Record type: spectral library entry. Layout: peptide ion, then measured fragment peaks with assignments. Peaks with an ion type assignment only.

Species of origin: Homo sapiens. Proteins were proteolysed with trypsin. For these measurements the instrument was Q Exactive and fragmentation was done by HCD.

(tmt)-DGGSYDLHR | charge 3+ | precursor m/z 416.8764
136.076 89 Y immonium
156.593 7 y2(2+)
158.092 21 y1-17
175.119 96 y1
213.135 4 y3(2+)
230.170 100 tag ion
251.150 4 int(LH)
279.097 4 int(YD)
295.152 8 y2-17
312.178 28 y2
345.197 12 b1
374.223 4 a2
402.218 15 b2
425.262 35 y3
431.246 10 a3
459.240 40 b3
518.277 36 a4
528.261 17 b4-18
540.289 34 y4
546.272 54 b4
703.351 7 y5
824.360 16 b6
Estimated probability: 99%

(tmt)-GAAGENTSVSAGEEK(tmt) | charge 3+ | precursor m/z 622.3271
159.076 5 int(SA)
159.113 5 int(SV-28)
187.071 20 int(GE)
187.108 4 int(SV)
216.097 7 int(NT)
230.170 62 tag ion
358.229 8 b2
376.275 63 y1
429.266 46 b3
486.286 46 b4
505.318 50 y2
587.333 22 a5
615.329 87 b5
634.361 18 y3
691.382 100 y4
701.379 7 a6
729.372 49 b6
762.418 31 y5
802.424 6 a7
812.409 6 b7-18
830.416 18 b7
831.436 7 y6-18
849.452 56 y6
889.455 6 a8
899.445 56 b8-18
917.453 32 b8
Estimated probability: 99%

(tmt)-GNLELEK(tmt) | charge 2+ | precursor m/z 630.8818
230.170 100 tag ion
259.197 5 a1
287.192 8 b1
373.241 7 a2
376.275 32 y1
401.234 23 b2
486.325 17 a3
505.319 21 y2
514.319 15 b3
615.368 11 a4
618.403 23 y3
621.877 6 precursor-18(2+)
622.370 12 precursor-17(2+)
643.361 47 b4
729.437 3 y4-18
747.444 13 y4
756.444 15 b5
857.487 3 a6
860.533 9 y5
885.492 18 b6
974.576 7 y6
Estimated probability: 99%